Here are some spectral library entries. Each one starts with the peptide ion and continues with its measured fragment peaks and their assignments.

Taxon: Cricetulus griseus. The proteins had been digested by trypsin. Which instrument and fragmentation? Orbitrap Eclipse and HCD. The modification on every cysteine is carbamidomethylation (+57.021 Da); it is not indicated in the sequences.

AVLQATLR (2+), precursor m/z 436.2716
(98.984, 9)
(101.005, 10)
(101.071, 8) = immonium Q
(102.055, 17)
(104.053, 4)
(110.071, 9)
(116.071, 10)
(120.081, 53)
(129.102, 57)
(130.065, 7)
(130.086, 20)
(131.117, 9)
(132.978, 5)
(136.075, 24)
(143.082, 6)
(143.118, 100) = a2
(147.112, 32)
(157.061, 5)
(157.133, 6)
(159.091, 14)
(161.092, 7)
(169.134, 5)
(171.076, 6)
(171.112, 60) = b2
(171.149, 7)
(175.119, 17) = y1
(181.060, 13)
(182.045, 6)
(185.165, 30)
(186.124, 7)
(189.087, 6)
(196.145, 6)
(197.128, 12)
(199.072, 8)
(200.140, 4)
(201.123, 4)
(207.112, 10)
(210.951, 4)
(213.159, 11)
(214.119, 4)
(214.155, 13)
(217.081, 23)
(224.140, 7)
(225.122, 9)
(226.120, 10)
(240.134, 6)
(242.150, 26)
(244.129, 5)
(245.075, 8)
(258.144, 12)
(261.156, 12)
(270.144, 6)
(270.182, 7)
(273.134, 6)
(276.156, 7)
(284.196, 6) = b3
(285.672, 6) = y5-H2O²⁺
(288.200, 8) = y2
(313.188, 4) = internal LQA
(329.185, 4)
(329.682, 16)
(338.206, 4)
(342.703, 4) = y6-NH3²⁺
(351.221, 11) = y6²⁺
(368.708, 11)
(381.208, 5)
(389.246, 15) = y3
(417.244, 21)
(426.768, 22)
(460.287, 65) = y4
(462.240, 4)
(472.287, 5)
(473.292, 7)
(474.244, 5)
(479.742, 4)
(493.309, 4)
(500.270, 5)
(516.315, 17)
(518.281, 9)
(531.264, 8)
(570.333, 5) = y5-H2O
(571.318, 14) = y5-NH3
(588.346, 62) = y5
(610.272, 10)
(629.396, 12)
(635.351, 6)
(636.354, 14)
(646.369, 4)
(657.359, 6)
(658.364, 11)
(674.366, 6)
(684.404, 6) = y6-NH3
(701.429, 88) = y6
(702.419, 33)
(723.380, 13)
(736.409, 15)
(752.315, 5)
(761.405, 7)
(773.433, 16)
(906.513, 5)
Probability correct: 99%